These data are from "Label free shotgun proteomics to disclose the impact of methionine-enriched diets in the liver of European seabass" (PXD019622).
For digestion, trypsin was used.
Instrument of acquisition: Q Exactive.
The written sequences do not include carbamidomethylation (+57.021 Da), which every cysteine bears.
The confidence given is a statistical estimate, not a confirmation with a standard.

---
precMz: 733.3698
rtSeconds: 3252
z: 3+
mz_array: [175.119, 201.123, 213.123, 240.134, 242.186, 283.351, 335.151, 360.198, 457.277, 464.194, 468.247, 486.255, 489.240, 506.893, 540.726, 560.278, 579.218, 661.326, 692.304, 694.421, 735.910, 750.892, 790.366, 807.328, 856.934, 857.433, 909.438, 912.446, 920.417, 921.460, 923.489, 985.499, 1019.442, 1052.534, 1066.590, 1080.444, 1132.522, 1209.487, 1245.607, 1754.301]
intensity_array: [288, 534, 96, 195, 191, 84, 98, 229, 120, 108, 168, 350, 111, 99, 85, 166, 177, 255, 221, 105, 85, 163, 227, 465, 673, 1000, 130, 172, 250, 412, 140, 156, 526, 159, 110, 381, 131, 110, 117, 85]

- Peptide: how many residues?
  Peptide length = 20 residues.

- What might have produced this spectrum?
  DLKEPDRVLIGGDETAEGQR
Conf.: 99%

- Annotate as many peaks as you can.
  y1 = 175.119, y3 = 360.198, y4 = 489.240, y5 = 560.278, y6 = 661.326, y7 = 790.366, y10 = 1019.442, y11 = 1132.522, y12 = 1245.607, y14++ = 750.892, y16++ = 856.934, y17++ = 921.460, y18++ = 985.499, b4 = 486.255, b9 = 1066.590, y17-H2O++ = 912.446, b4-H2O = 468.247, a2 = 201.123, internal-LK = 242.186, internal-PDRVLI = 694.421, y16++ isotope = 857.433

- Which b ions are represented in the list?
  b4 and b9.

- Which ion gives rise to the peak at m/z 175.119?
  The peak at m/z 175.119 belongs to y1, i.e. the last residue (R), charge 1+.